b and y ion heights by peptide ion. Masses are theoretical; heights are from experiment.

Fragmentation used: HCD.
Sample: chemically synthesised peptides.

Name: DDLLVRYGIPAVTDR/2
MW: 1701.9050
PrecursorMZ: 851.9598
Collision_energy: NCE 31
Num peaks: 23
175.119 32 y1
231.061 1 b2
290.146 2 y2
344.145 12 b3
391.194 2 y3
457.229 7 b4
556.298 2 b5
574.315 2 y10²⁺
623.849 2 y11²⁺
658.352 12 y6
680.391 3 y12²⁺
712.399 4 b6
736.933 100 y13²⁺
771.436 2 y7
794.446 47 y14²⁺
828.457 8 y8
932.484 1 b8
991.521 9 y9
1045.568 9 b9
1213.658 3 b11
1312.726 3 b12
1413.774 1 b13
1528.801 10 b14

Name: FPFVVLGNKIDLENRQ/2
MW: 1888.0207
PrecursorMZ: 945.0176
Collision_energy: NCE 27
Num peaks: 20
245.128 38 b2
392.197 38 b3
417.220 38 y3
491.265 50 b4
590.334 50 b5
659.347 62 y5
699.889 25 y12²⁺
703.418 38 b6
749.423 25 y13²⁺
774.374 38 y6
822.957 25 y14²⁺
871.483 62 y15²⁺
871.983 50 b15²⁺
887.458 38 y7
1015.553 12 y8
1129.596 25 y9
1186.617 100 y10
1230.688 25 b11
1299.702 75 y11
1398.770 50 y12

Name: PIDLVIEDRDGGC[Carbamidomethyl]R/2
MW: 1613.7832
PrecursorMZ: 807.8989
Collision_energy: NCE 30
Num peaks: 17
175.119 17 y1
211.144 3 b2
326.171 28 b3
418.177 4 y7²⁺
439.255 21 b4
449.193 100 y4
538.324 18 b5
564.219 19 y5
645.317 59 y11²⁺
651.408 6 b6
702.830 7 y12²⁺
720.321 19 y6
835.348 4 y7
895.477 10 b8
1051.578 4 b9
1166.605 60 b10
1440.679 3 b13

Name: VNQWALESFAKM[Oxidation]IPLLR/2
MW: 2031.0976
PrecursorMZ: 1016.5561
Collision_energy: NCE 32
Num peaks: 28
175.119 40 y1
214.119 31 b2
288.203 14 y2
342.177 93 b3
498.340 100 y4
528.257 29 b4
599.294 36 b5
611.424 19 y5
712.378 14 b6
717.413 12 y12²⁺
752.931 14 y13²⁺
758.459 19 y6
841.420 5 b7
845.971 21 y14²⁺
886.554 17 y7
910.000 17 y15²⁺
928.452 10 b8
957.591 29 y8
967.022 12 y16²⁺
1104.660 26 y9
1146.558 7 b10
1191.692 52 y10
1320.734 57 y11
1421.688 5 b12
1433.818 50 y12
1504.856 45 y13
1534.772 7 b13
1690.935 17 y14

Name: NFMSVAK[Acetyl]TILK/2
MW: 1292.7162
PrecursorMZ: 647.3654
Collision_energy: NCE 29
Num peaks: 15
147.113 7 y1
260.197 7 y2
262.119 56 b2
373.281 5 y3
393.159 36 b3
474.329 12 y4
480.191 5 b4
516.810 3 y9²⁺
644.434 19 y5
650.297 1 b6
715.471 57 y6
814.540 30 y7
901.572 100 y8
1032.612 87 y9
1179.681 1 y10